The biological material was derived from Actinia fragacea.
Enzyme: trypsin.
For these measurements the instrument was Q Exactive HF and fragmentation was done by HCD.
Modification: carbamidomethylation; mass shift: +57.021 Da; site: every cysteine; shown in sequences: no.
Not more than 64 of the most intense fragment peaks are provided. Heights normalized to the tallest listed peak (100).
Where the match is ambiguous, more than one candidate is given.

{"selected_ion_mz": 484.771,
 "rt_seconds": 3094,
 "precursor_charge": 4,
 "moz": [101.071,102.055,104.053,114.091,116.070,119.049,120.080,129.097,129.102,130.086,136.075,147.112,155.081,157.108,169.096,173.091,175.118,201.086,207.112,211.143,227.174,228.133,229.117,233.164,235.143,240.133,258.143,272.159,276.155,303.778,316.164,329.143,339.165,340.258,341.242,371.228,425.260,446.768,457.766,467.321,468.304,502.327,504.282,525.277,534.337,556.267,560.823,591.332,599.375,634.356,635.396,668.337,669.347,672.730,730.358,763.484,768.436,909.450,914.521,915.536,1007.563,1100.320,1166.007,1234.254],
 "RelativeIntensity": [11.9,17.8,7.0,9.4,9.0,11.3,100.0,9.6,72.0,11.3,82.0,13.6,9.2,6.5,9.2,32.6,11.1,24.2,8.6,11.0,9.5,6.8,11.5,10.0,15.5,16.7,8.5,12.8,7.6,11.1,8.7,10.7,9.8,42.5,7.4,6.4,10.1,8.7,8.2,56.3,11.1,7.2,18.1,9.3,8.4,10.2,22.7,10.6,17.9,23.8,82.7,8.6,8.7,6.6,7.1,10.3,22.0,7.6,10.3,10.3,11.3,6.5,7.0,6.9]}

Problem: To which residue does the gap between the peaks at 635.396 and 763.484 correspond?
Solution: That is a gap of 128.088, so it matches lysine (K) (residue mass 128.095).

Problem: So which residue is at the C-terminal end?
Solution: R, arginine.

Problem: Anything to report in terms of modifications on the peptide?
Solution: Negative.

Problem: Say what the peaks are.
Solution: immonium F at 120.080, y5 at 635.396, a2 at 173.091, b2 at 201.086, y10^2 at 634.356, y9^2 at 560.823, y8^2 at 504.282, immonium E at 102.055, immonium Q at 101.071, y8 at 1007.563, y1 at 175.118, b3 at 329.143, y6 at 763.484, b5 at 556.267, y3 at 425.260, b6 at 669.347, y7^2 at 446.768, y1-H2O at 157.108

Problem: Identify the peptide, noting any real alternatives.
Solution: AEQLNLFLDEKPILHR
Confidence in the match: confident, 99%

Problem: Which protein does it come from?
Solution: Gelsolin-like protein 2 (LOC116299201, A0A6P8I6U1, Actinia tenebrosa), residues 129 to 144.